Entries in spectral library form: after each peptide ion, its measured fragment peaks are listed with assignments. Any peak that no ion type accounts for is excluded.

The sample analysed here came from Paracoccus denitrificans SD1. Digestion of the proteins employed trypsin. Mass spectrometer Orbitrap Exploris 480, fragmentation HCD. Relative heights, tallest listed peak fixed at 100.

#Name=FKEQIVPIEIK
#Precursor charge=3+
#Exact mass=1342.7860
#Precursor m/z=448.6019
ProductMz,rel. int.,annotation
599.376,100,y5
340.187,56,internal-PIE
646.355,31,b5
300.192,25,y5^2
183.149,21,internal-PI-CO
533.272,21,b4
211.144,20,internal-PI
120.081,19,imm(F)
129.102,17,y1-H2O
260.197,17,y2
453.270,17,internal-PIEI
389.239,14,y3
371.229,14,y3-H2O
629.330,11,b5-NH3
147.113,9,y1
618.361,9,a5
502.324,8,y4
276.170,7,b2
516.245,6,b4-NH3
258.108,6,internal-EQ
698.444,5,y6
130.086,5,y1-NH3
371.190,4,internal-EQI
499.287,4,internal-KEQI
387.204,4,b3-H2O
405.215,4,b3
323.682,4,b5^2
628.350,4,b5-H2O
267.139,4,b4^2
215.139,4,internal-IE-CO
258.627,4,b4-NH3^2
581.369,3,y5-H2O
353.181,3,internal-EQI-H2O
243.133,3,internal-IE
102.055,3,imm(E)
240.098,3,internal-EQ-H2O
197.128,3,internal-VP
515.261,3,b4-H2O
$$$$
Reliability: 0.99